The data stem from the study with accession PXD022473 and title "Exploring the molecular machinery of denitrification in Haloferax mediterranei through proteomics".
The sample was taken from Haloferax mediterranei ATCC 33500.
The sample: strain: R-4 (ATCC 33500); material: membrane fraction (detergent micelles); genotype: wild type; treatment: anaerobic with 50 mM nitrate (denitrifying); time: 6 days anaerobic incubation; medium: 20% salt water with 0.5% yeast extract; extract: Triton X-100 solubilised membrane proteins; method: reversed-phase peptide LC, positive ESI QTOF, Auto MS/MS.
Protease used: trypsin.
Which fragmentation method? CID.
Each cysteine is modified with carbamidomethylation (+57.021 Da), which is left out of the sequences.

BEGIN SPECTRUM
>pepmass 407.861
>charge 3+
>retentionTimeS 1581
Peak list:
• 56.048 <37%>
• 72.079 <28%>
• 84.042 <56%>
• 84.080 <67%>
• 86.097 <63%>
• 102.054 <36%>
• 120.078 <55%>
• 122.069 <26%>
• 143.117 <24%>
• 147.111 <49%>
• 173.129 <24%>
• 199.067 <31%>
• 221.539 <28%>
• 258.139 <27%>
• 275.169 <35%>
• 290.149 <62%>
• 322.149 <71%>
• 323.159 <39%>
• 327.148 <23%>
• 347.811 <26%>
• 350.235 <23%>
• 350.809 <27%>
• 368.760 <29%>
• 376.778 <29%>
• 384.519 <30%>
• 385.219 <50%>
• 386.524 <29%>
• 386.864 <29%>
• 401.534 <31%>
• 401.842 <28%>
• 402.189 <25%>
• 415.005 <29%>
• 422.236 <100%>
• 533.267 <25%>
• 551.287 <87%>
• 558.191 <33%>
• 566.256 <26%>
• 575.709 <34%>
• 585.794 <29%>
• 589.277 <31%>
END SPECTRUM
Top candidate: SM[+15.9949]HQ[+0.9840]GIEFQK, medium, 75%; or SM[+15.9949]HQGIEFQK isolated at M+1, very low, 15%
A deamidated peptide is hard to tell from a heavier isotope of the unmodified one.
Organism: Haloferax mediterranei
Assignments for the leading candidate:
- y3, 422.236
- Imm-K-NH3, 84.080
- Imm-L/I, 86.097
- Imm-E-H2O, 84.042
- Imm-F, 120.078
- y1, 147.111
- Imm-E, 102.054
- y2, 275.169
- b5, 558.191
- p-CH4SO+++, 386.524
- y4-H2O, 533.267